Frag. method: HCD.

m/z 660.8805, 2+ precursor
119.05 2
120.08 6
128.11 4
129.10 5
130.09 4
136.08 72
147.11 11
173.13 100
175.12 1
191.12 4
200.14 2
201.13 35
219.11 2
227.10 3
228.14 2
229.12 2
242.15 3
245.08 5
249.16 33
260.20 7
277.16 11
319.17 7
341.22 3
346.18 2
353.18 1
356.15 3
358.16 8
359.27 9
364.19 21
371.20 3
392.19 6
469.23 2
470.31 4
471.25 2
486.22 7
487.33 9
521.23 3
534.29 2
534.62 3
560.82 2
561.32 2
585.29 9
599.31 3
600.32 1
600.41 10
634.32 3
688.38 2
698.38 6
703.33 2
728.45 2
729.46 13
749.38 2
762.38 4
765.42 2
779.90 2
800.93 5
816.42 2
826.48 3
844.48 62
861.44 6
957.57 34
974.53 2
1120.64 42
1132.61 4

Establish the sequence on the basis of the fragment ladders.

Charge 2+ and m/z 660.8805 put the neutral mass of the precursor at 1319.746 Da.

y ladder, starting at 19.018 for water plus a proton, read from the C-terminus:
y1 147.11: +128.09 = K
y2 260.20: +113.09 = L/I
y3 359.27: +99.07 = V
y4 487.33: +128.06 = Q
y5 600.41: +113.08 = L/I
y6 729.46: +129.05 = E
y7 844.48: +115.02 = D
y8 957.57: +113.09 = L/I
y9 1120.64: +163.07 = Y
Gap from the last y ion to MH+: 200.11 = perhaps L/I + S, or T + V (order unknown)

For the b series, read from the N-terminus and start from a proton (1.007):
b2 201.13: +200.12 = perhaps L/I + S, or T + V (order unknown)
b3 364.19: +163.06 = Y

So far the sequence reads (200.12 Da)YLDELQVLK, with masses in place of the unread parts. L is written for L/I.

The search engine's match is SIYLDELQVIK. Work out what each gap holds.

SI weighs 200.116, for the gap of 200.12.
Its calculated mass is 1319.734 Da, and the precursor gives 1319.746.

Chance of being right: 99%
Fragment ions: 147.11 [y1 +K], 260.20 [y2 +I], 359.27 [y3 +V], 487.33 [y4 +Q], 600.41 [y5 +L], 729.46 [y6 +E], 844.48 [y7 +D], 957.57 [y8 +L], 1120.64 [y9 +Y], 560.82 [y9^2+], 201.13 [b2 +SI], 364.19 [b3 +Y], 129.10 [y1-18], 130.09 [y1-17], 826.48 [y7-18], 346.18 [b3-18], 703.33 [b6-18], 816.42 [b7-18], 173.13 [a2], 200.14 [int(QV-28)], 228.14 [int(QV)], 229.12 [int(LD)], 242.15 [int(LQ)], 245.08 [int(DE)], 249.16 [int(IY-28)], 277.16 [int(IY)], 341.22 [int(LQV)], 353.18 [int(ELQ-18)], 358.16 [int(LDE)], 371.20 [int(ELQ)], 392.19 [int(YLD)], 471.25 [int(LDEL)], 486.22 [int(DELQ)], 521.23 [int(YLDE)], 136.08 [Y immonium], 561.32 [y9^2+ isotope]